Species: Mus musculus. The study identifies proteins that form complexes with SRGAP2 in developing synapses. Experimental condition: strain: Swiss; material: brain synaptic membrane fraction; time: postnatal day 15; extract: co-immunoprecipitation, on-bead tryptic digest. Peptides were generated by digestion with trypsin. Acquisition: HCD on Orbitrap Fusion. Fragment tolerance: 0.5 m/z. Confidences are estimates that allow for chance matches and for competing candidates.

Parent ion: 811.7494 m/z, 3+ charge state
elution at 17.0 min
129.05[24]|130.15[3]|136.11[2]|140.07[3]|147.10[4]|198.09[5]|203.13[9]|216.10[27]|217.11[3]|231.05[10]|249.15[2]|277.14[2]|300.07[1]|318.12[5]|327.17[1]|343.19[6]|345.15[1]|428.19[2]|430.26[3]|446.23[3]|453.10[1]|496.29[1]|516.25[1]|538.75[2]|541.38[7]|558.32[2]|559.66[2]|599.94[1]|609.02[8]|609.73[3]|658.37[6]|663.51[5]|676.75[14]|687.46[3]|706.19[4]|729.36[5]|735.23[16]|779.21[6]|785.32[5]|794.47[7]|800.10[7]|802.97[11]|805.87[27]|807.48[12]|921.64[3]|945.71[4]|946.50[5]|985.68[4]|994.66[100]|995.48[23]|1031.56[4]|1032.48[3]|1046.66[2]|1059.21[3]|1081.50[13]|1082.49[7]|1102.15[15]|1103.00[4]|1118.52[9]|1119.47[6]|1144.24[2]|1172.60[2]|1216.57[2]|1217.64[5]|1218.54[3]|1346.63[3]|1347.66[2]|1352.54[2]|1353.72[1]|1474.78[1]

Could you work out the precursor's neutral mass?
Taking the proton mass 1.00728 off the m/z and then multiplying by 3 gives 2432.226 Da.

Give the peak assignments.
y1-H2O	129.05
y1	147.10
a2	203.13
y4^2	216.10
b2	231.05
b3	318.12
y3	343.19
y4	430.26
b4	446.23
y5	558.32
b11^2	609.02
b12^2	658.37
y6	687.46
y19^3	706.19
b7	729.36
y20^3	735.23
prec-H2O^3	805.87
y18^2	994.66
y9	1031.56
y9 iso1	1032.48
y20^2	1102.15
y10	1118.52
y10 iso1	1119.47
b21^2	1144.24
b11	1216.57
y11	1217.64
y11 iso1	1218.54
y12	1346.63
y12 iso1	1347.66
y13	1474.78

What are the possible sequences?
1) TESKPSVTEKEVSSKEEQSPVK (99%)

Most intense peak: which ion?
Peak at m/z 994.66, assigned y18^2: the last 18 residues (PSVTEKEVSSKEEQSPVK), charge 2+.

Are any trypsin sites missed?
Missed cleavages: 2; C-terminal to K10 and K15.